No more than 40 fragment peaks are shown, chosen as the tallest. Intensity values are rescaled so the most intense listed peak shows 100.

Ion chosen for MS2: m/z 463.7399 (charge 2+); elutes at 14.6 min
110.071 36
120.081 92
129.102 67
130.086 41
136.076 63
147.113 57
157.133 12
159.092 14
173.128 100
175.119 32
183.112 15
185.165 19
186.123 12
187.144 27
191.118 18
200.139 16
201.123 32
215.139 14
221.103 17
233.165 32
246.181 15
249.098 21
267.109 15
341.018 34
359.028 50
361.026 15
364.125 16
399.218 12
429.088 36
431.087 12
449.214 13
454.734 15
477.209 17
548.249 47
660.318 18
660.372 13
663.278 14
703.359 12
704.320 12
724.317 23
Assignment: EHDIWVK
Assignment confidence: 99%
Modifications: none
Monoisotopic mass: 925.4658 Da
Precursor mass error: -0.6 ppm
Cleavages seen: 4 of 6
Observed mass: 925.465 Da
Order taken from the database: D3-W5
Peak assignments:
mz,ion
147.11,y1
246.18,y2
660.37,y5
399.22,y6²⁺
267.11,b2
129.10,y1-H2O
130.09,y1-NH3
249.10,b2-H2O
364.13,b3-H2O
477.21,b4-H2O
454.73,precursor-H2O²⁺
110.07,H immonium
159.09,W immonium

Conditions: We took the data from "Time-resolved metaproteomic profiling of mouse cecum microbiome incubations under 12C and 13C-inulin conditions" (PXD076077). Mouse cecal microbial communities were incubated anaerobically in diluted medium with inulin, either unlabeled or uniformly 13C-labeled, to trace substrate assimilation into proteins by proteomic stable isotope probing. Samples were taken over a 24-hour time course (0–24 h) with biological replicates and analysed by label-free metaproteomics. Enzymatic digestion was performed using trypsin. Instrument: Orbitrap Fusion; fragmentation: HCD.